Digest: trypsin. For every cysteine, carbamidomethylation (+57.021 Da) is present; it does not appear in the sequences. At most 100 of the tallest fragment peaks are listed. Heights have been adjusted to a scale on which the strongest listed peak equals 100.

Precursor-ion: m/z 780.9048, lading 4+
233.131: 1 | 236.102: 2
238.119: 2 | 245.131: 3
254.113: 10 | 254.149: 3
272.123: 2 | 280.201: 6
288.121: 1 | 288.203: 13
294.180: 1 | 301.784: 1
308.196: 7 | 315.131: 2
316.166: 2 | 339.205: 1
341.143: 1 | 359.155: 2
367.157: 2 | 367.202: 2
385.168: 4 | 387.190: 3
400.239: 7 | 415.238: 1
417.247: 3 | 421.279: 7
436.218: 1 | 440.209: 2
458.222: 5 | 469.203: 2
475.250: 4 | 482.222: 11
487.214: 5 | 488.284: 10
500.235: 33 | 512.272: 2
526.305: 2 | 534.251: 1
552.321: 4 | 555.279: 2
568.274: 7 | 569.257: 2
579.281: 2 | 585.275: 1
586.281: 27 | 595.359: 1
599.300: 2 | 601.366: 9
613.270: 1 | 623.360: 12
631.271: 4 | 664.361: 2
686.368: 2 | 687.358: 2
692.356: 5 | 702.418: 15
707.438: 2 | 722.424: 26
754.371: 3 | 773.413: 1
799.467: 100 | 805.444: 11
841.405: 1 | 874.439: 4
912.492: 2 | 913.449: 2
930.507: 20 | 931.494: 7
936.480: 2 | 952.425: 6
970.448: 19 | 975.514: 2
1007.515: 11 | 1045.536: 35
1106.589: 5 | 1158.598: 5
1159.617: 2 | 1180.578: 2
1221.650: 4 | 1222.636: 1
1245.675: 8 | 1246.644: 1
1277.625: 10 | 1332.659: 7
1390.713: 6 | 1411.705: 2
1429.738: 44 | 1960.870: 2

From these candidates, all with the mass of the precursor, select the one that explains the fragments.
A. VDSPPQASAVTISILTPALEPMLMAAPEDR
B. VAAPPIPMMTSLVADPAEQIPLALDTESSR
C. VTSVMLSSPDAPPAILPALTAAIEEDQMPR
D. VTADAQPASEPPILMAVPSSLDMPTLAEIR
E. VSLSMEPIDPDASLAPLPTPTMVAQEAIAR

The peptide is VTADAQPASEPPILMAVPSSLDMPTLAEIR (D). The matched b and y ions number 0 for A, 2 for B, 1 for C, 18 for D and 0 for E.

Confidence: almost certain, 99%
Fragment annotation:
- 288.20: y2+ +IR
- 417.25: y3+ +E
- 488.28: y4+ +A
- 601.37: y5+ +L
- 702.42: y6+ +T
- 799.47: y7+ +P
- 400.24: y7++
- 930.51: y8+ +M
- 1045.54: y9+ +D
- 1429.74: y13+
- 387.19: b4+
- 458.22: b5+ +A
- 586.28: b6+ +Q
- 754.37: b8+ +PA
- 841.41: b9+ +S
- 970.45: b10+ +E
- 1277.63: b13+ +PPI
- 1390.71: b14+ +L
- 912.49: y8-H2O+
- 1411.71: y13-H2O+
- 254.15: b3-H2O+
- 440.21: b5-H2O+
- 568.27: b6-H2O+
- 569.26: b6-NH3+
- 952.43: b10-H2O+
- 245.13: LM internal
- 254.11: PSS-H2O internal
- 272.12: PSS internal
- 288.12: TAD internal
- 308.20: PPI internal
- 315.13: DAQ internal
- 316.17: LMA internal
- 359.16: TADA internal
- 415.24: LMAV internal
- 421.28: PPIL internal
- 482.22: PASEP internal
- 500.24: PSSLD internal
- 512.27: PTLAE internal
- 526.31: PILMA internal
- 552.32: PPILM internal
- 579.28: PASEPP internal
- 623.36: PPILMA internal
- 631.27: PSSLDM internal